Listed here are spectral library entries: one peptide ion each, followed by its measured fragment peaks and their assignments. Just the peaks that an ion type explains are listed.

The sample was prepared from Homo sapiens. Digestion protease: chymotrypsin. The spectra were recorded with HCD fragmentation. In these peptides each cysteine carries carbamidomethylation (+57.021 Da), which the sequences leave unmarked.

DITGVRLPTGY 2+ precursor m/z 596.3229
(136.076,64) Imm-Y
(159.077,20) int(TG)
(171.113,13) int(PT-CO)
(182.082,141) y1
(199.108,31) int(PT)
(201.124,999) a2
(229.119,262) b2
(239.103,159) y2
(312.157,17) b3-H2O
(330.167,55) b3
(340.152,22) y3
(369.178,49) b4-H2O
(387.189,28) b4
(414.248,25) int(TGVR)
(419.194,11) y4-H2O
(437.205,123) y4
(473.263,21) y9-H2O++
(482.268,40) y9++
(550.289,42) y5
(587.319,29) parent-H2O++
(642.359,87) b6
(706.391,202) y6
(727.448,57) a7
(737.433,14) b7-H2O
(755.444,94) b7
(805.459,103) y7
(844.470,17) y8-H2O
(862.481,441) y8
(925.549,27) a9
(935.534,22) b9-H2O
(945.518,39) y9-H2O
(953.544,88) b9
(963.529,915) y9
(992.555,15) b10-H2O
(1010.566,66) b10
P(correct): 99%

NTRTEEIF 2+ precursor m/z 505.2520
(102.055,25) Imm-E
(120.081,322) Imm-F
(166.087,485) y1
(216.098,85) b2
(279.171,47) y2
(357.165,35) b6-H2O++
(357.657,19) b6-NH3++
(366.171,28) b6++
(602.291,90) b5
(703.339,101) a6
(713.323,34) b6-H2O
(714.308,40) b6-NH3
(731.334,999) b6
(816.423,115) a7
(844.418,334) b7
P(correct): 98%

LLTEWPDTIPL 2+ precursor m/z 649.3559
(132.102,13) y1
(159.092,13) Imm-W
(199.181,24) a2
(213.087,12) int(PD)
(215.140,11) int(LT)
(227.176,22) b2
(229.155,999) y2
(296.125,43) int(PDT-H2O)
(310.213,13) b3-H2O
(314.135,46) int(PDT)
(328.224,13) b3
(399.167,10) int(WPD)
(417.178,26) int(TEW)
(427.220,44) int(PDTI)
(439.256,18) b4-H2O
(457.267,22) b4
(530.262,37) int(LTEW)
(540.304,34) y5-H2O
(615.351,32) a5
(625.336,26) b5-H2O
(643.346,51) b5
(655.367,14) y6
(928.478,12) a8
(938.462,40) b8-H2O
(956.473,37) b8
(1051.547,39) b9-H2O
(1069.556,24) b9
P(correct): 99%

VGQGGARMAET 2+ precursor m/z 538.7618
(120.066,381) y1
(129.067,29) int(GA)
(129.103,79) a2
(157.098,262) b2
(186.088,203) int(GQ)
(201.088,72) int(AE)
(231.099,326) y2-H2O
(243.110,46) int(GQG)
(249.109,56) y2
(257.162,86) a3
(285.157,198) b3
(302.136,36) y3-H2O
(342.179,43) b4
(451.714,544) y9-H2O++
(460.719,52) y9++
(479.235,34) b10++
(480.225,33) y10-H2O++
(480.718,54) y10-NH3++
(529.759,100) parent-H2O++
(607.290,69) y5
(626.340,48) b7
(678.327,64) y6
(735.349,245) y7
(757.381,38) b8
(774.360,45) y8-H2O
(792.371,999) y8
(800.423,55) a9
(828.418,132) b9
(903.403,71) y9-NH3
(920.429,93) y9
(929.466,32) a10
(957.461,124) b10
(960.426,75) y10-NH3
(977.451,451) y10
P(correct): 99%